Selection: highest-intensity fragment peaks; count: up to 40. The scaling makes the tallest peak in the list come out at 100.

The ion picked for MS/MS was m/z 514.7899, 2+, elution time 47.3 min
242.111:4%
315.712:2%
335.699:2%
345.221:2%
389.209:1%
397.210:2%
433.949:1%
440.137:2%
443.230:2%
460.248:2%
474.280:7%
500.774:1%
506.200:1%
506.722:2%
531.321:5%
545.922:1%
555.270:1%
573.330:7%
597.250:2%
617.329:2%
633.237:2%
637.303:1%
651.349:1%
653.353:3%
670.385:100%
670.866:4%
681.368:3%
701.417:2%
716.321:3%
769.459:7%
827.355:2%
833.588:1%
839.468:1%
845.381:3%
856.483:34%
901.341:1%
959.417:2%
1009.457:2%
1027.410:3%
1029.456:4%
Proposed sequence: TASVPLDAVR (prob. 99%)
Modified residues: none | Elemental formula: C44H77N13O15 | Intensity explained: 72% | Cleavages seen: 6 of 9 | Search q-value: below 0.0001 | Protein's organism: Homo sapiens | Residues the ladder does not order: T1-A2, A8-R10
Fragment assignments:
242.111: b_3-H2O
335.699: y_6²⁺
345.221: y_3
443.230: y_4-NH3
460.248: y_4
573.330: y_5
653.353: y_6-NH3
670.385: y_6
769.459: y_7
839.468: y_8-NH3
856.483: y_8

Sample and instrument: The sample analysed here came from Homo sapiens. Sample conditions: material: esophageal biopsy. Peptides were produced with trypsin as the protease. The spectra were recorded on timsTOF Pro 2.